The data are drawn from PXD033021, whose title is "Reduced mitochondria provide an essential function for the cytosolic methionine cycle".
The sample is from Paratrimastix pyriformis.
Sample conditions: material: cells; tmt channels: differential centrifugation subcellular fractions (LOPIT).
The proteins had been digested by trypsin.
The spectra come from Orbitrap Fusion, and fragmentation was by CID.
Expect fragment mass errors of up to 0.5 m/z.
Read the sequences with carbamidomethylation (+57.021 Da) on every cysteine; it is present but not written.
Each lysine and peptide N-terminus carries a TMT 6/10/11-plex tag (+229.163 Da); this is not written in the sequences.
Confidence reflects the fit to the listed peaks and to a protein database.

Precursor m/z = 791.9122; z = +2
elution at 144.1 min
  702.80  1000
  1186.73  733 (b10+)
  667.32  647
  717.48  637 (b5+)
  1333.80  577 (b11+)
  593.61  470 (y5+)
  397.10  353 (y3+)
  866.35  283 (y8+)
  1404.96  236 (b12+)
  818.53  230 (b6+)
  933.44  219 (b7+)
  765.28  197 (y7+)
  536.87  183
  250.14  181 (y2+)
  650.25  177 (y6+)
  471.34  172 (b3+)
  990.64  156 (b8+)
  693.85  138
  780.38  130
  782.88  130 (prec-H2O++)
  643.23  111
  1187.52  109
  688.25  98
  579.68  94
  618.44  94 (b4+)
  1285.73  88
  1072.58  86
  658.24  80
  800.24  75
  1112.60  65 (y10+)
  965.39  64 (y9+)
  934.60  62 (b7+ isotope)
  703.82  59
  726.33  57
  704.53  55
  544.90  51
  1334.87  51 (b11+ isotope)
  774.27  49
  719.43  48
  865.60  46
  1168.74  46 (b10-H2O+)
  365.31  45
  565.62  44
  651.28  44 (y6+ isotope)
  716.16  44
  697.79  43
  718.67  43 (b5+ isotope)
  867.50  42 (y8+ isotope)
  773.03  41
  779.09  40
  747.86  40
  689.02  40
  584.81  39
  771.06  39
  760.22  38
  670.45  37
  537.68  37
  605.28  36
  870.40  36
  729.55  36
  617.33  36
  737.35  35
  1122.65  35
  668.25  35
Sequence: AAVFVTDGPVFAC (prob. 99%)
Theoretical neutral mass: 1581.8064 Da
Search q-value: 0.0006
From protein: Narbonolide/10-deoxymethynolide synthase PikA1 (PAPYR_8948, A0ABQ8U9J5)
Residues: 12946-12958
Protein's organism: Paratrimastix pyriformis
Measured neutral mass: 1581.810 Da
Cleavage: one end was not made by the enzyme
Residues the ladder does not order: A1-V3, P9-V10